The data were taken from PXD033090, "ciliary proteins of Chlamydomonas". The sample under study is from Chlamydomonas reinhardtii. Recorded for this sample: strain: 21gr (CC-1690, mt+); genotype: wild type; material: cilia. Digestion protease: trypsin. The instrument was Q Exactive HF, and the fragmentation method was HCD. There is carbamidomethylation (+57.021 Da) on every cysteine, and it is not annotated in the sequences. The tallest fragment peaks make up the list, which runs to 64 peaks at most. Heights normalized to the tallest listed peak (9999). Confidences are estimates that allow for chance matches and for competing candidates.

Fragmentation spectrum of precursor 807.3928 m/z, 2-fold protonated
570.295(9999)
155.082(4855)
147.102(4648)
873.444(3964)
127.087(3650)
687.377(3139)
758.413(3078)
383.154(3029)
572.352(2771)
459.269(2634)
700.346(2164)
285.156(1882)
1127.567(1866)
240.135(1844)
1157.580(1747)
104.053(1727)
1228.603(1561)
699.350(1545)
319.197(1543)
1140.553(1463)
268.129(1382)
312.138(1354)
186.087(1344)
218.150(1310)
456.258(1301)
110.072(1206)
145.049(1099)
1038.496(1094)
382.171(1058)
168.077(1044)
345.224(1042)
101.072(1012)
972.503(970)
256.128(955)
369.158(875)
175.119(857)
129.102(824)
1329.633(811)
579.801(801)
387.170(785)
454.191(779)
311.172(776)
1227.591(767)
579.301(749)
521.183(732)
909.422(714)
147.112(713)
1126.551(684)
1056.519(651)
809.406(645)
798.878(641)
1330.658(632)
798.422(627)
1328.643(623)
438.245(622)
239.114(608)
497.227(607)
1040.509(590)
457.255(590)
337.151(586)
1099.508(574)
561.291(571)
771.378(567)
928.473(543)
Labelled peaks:
- 147.112: y1 +K
- 218.150: y2 +A
- 319.197: y3 +T
- 456.258: y4 +H
- 699.350: y6 +GW
- 798.422: y7 +V
- 1126.551: y10 +AQE
- 1227.591: y11 +T
- 1328.643: y12 +T
- 155.082: b2 +GP
- 387.170: b4 +MT
- 129.102: y1-H2O
- 438.245: y4-H2O
- 1038.496: y9-NH3
- 369.158: b4-H2O
- 127.087: a2
- 798.878: p-NH3 2+
- 101.072: Q immonium
- 104.053: M immonium
- 110.072: H immonium
Candidate: GPMTTAQEVGWHTAK
Confidence: 0.99
Other contenders: none in contention
Mods: none
Formula: C70H108N20O22S
Precursor error: +2.6 ppm
Matched intensity: 28%
Measured neutral mass: 1612.771 Da